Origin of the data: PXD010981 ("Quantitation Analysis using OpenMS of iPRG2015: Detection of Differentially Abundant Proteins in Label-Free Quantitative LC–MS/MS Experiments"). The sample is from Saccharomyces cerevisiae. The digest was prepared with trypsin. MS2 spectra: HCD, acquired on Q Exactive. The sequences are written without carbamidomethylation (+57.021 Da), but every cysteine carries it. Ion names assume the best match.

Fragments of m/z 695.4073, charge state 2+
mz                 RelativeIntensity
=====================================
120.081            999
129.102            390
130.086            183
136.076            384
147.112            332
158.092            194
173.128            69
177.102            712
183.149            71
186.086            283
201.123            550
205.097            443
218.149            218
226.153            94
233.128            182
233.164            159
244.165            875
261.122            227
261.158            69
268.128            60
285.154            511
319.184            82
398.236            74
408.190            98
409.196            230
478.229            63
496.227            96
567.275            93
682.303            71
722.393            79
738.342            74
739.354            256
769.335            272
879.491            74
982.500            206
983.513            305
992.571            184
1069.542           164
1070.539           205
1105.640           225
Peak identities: 129.102 [y1-H2O], 130.086 [y1-NH3], 136.076 [imm Y], 147.112 [y1], 158.092 [a2], 186.086 [b2], 268.128 [b3-NH3], 285.154 [b3], 398.236 [b4], 879.491 [y7], 992.571 [y8], 1105.640 [y9]
Suggested sequence: NAVILNYQTLLK - 90%
Modified residues: none
Elemental formula: C64H108N16O18
Calculated monoisotopic mass: 1388.8028 Da
Intensity explained: 29%
Protein match: Protein MON2 (MON2, P48563)
Organism: Saccharomyces cerevisiae
Measured neutral mass: 1388.800 Da